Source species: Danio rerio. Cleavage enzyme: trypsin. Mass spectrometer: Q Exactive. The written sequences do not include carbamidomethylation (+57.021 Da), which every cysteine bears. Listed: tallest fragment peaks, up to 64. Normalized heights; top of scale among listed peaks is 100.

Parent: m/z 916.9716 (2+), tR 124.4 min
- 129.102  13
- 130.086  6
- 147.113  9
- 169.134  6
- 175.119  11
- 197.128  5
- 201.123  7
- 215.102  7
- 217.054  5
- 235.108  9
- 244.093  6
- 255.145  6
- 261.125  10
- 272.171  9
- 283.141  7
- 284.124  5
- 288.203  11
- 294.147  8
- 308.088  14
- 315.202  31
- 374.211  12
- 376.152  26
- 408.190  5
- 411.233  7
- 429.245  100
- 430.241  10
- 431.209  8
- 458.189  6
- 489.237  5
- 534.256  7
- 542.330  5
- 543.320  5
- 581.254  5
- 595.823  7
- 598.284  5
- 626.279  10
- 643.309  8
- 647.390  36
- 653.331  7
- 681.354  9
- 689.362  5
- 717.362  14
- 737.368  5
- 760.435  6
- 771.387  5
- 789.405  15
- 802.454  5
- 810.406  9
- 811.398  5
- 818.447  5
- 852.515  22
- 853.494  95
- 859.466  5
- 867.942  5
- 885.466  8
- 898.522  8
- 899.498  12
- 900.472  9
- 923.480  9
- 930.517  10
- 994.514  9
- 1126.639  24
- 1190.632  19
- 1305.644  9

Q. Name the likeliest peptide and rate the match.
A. {"VDLSNNPVAIEHIHM[Oxidation]K": 0.99}

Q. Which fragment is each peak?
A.
129.102  y1-H2O
130.086  y1-NH3
147.113  y1
215.102  b2
294.147  y2
431.209  y3
595.823  y10^2+
626.279  b6-NH3
643.309  b6
681.354  y5
810.406  y6
923.480  y7
930.517  y8-CH4SO
994.514  y8
1126.639  y10-CH4SO
1190.632  y10

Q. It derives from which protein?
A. Endoplasmic reticulum transmembrane protein (bcap31, Q7ZUJ4), residues 79 to 94.

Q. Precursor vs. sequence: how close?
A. The computed m/z is 916.9698; the error is therefore +2.0 ppm.

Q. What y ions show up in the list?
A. y1, y2, y3, y5, y6, y7, y8 and y10.

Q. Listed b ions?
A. b2 and b6.